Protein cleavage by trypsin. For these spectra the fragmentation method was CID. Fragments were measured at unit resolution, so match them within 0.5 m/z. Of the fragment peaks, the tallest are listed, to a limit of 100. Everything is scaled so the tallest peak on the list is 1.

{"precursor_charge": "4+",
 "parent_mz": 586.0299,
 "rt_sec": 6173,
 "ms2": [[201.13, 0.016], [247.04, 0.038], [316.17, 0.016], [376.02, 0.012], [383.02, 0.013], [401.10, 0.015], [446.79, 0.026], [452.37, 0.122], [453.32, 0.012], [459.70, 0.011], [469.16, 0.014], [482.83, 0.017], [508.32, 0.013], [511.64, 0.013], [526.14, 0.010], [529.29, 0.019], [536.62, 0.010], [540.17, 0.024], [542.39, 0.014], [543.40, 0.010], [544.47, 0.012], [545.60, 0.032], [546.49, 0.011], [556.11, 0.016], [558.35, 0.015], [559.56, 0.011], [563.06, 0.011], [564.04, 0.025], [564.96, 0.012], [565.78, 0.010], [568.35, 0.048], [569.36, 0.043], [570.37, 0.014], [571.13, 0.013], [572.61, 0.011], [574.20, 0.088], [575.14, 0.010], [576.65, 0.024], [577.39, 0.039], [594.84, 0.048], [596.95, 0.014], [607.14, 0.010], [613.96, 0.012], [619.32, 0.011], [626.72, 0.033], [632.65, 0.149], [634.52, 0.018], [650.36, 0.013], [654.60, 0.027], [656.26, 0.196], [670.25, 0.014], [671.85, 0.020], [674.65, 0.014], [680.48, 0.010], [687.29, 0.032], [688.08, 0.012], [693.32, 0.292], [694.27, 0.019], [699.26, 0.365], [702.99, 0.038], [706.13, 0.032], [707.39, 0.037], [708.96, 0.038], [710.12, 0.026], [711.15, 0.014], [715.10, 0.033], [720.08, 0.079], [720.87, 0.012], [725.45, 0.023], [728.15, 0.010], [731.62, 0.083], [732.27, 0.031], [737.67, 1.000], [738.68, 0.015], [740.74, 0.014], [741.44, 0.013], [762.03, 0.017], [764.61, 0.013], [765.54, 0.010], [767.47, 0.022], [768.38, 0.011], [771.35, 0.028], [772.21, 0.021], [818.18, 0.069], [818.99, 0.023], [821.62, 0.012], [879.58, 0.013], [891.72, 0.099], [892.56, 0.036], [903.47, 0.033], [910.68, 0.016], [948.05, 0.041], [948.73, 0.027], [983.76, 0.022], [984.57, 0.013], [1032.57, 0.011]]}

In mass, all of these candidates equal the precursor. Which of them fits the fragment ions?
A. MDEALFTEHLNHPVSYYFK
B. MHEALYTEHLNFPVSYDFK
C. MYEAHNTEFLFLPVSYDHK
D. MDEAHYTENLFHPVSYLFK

MDEALFTEHLNHPVSYYFK, option A. Looking at matched b and y ions, we get 26 for A, 7 for B, 5 for C and 15 for D.

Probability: 0.99
Peaks accounted for: {"247.04": "b2", "452.37": "y7++", "632.65": "y15+++", "656.26": "y16+++", "699.26": "y17+++", "702.99": "y11++", "720.08": "b12++", "731.62": "y18-H2O+++", "737.67": "y18+++", "767.47": "y12++", "891.72": "y14++", "903.47": "y7", "948.05": "y15++", "983.76": "y16++"}